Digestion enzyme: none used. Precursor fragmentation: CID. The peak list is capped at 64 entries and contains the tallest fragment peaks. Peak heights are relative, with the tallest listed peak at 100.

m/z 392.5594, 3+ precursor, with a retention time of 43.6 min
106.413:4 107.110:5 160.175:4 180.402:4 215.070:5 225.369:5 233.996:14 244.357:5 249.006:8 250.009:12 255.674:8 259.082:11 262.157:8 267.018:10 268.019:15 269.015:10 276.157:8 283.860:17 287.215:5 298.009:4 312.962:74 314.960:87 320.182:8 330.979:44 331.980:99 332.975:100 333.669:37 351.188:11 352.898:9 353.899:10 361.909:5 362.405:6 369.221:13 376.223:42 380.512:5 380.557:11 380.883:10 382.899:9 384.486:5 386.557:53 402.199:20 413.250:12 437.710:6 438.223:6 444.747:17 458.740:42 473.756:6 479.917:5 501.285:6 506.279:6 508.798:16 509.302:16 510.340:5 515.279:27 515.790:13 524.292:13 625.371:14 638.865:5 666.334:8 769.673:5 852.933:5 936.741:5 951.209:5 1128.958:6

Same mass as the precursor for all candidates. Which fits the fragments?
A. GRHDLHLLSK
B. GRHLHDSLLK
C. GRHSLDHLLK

Pick C, GRHSLDHLLK. How many b and y ions match? 3 for A, 5 for B and 12 for C.

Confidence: 0.99
Ion assignments: y4^2+ (255.674); b5^2+ (276.157); b6^2+ (333.669); b3 (351.188); parent-H2O^3+ (386.557); b7^2+ (402.199); y7^2+ (413.250); b4 (438.223); b8^2+ (458.740); b9-H2O^2+ (506.279); y4 (510.340); b9^2+ (515.279); y5 (625.371); b6 (666.334)